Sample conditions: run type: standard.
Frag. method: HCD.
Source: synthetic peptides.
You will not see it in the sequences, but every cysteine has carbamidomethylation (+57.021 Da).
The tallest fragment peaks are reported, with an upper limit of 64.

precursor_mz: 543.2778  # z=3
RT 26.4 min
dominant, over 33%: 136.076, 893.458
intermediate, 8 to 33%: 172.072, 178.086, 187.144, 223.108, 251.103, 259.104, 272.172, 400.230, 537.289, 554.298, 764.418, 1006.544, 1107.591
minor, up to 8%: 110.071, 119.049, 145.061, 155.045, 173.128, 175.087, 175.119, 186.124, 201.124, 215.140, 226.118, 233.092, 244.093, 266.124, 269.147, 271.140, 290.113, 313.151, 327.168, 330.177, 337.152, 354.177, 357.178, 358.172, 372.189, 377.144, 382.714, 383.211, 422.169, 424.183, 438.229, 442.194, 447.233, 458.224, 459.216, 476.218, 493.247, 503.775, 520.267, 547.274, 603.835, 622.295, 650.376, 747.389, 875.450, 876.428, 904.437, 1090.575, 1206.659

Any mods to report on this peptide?
No, none.

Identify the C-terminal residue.
R, that is, arginine.

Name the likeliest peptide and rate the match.
YSGNVTIENIHQPR
Confidence in the match: confident, 99%

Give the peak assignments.
136.076 -> immonium Y; 893.458 -> y7; 537.289 -> y4; 1107.591 -> y9; 223.108 -> a2; 272.172 -> y2; 1006.544 -> y8; 764.418 -> y6; 400.230 -> y3; 259.104 -> internal SGN; 187.144 -> internal TI-CO; 172.072 -> internal GN; 251.103 -> b2; 554.298 -> y9^2+; 650.376 -> y5; 175.119 -> y1; 110.071 -> immonium H; 438.229 -> y7-H2O^2+; 447.233 -> y7^2+; 503.775 -> y8^2+; 215.140 -> internal TI; 233.092 -> b2-H2O; 269.147 -> y4^2+; 876.428 -> y7-NH3; 201.124 -> internal VT; 358.172 -> internal SGNV; 266.124 -> internal HQ; 271.140 -> internal GNV; 290.113 -> b3-H2O; 875.450 -> y7-H2O; 145.061 -> internal SG; 226.118 -> internal QP; 603.835 -> y10^2+; 357.178 -> internal IEN; 372.189 -> internal GNVT; 458.224 -> internal TIEN; 747.389 -> y6-NH3; 1206.659 -> y10; 382.714 -> y6^2+; 520.267 -> y4-NH3; 422.169 -> b4; 173.128 -> internal VT-CO; 244.093 -> internal EN

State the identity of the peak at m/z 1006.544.
m/z 1006.544 is assigned as y8, that is, the last 8 residues (IENIHQPR), charge 1+.